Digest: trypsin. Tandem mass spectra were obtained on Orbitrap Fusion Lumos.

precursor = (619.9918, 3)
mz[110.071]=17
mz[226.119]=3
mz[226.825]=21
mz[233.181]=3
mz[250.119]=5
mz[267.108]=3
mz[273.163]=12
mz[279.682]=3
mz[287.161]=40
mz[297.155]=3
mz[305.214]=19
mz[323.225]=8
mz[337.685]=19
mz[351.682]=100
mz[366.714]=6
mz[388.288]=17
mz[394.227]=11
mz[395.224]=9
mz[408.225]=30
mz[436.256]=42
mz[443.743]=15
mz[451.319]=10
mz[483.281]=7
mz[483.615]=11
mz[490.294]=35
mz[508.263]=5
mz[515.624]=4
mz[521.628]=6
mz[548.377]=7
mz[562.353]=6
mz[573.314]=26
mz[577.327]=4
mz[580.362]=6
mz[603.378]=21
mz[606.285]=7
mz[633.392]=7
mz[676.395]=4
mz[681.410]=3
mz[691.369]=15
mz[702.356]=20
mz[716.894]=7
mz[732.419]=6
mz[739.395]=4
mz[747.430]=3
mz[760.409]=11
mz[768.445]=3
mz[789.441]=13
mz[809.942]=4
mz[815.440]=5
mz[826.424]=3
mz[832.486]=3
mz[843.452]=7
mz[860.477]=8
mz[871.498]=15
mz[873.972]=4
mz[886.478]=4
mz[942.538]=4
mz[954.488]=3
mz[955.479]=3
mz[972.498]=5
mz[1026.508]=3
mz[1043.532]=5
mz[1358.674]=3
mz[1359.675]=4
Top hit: [TMTpro]-MHELAEK[TMTpro]NYD 99%
Error: -2.8 ppm
Intensity explained: 51%
Stretches of unproven order: K7-D10
Fragment ions: Imm-H at 110.071 | int HE at 267.108 | b2 2+ at 287.161 | whole tag at 305.214 | b3 2+ at 351.682 | b4 2+ at 408.225 | b1 at 436.256 | b5 2+ at 443.743 | b6 2+ at 508.263 | int EK[TMTpro] at 562.353 | b2 at 573.314 | int AEK[TMTpro] at 633.392 | int EK[TMTpro]N at 676.395 | b3 at 702.356 | int AEK[TMTpro]N at 747.430 | b4 at 815.440 | y4-NH3 at 826.424 | y4 at 843.452 | b5 at 886.478 | y5-H2O at 954.488 | y5 at 972.498 | y6-NH3 at 1026.508 | y6 at 1043.532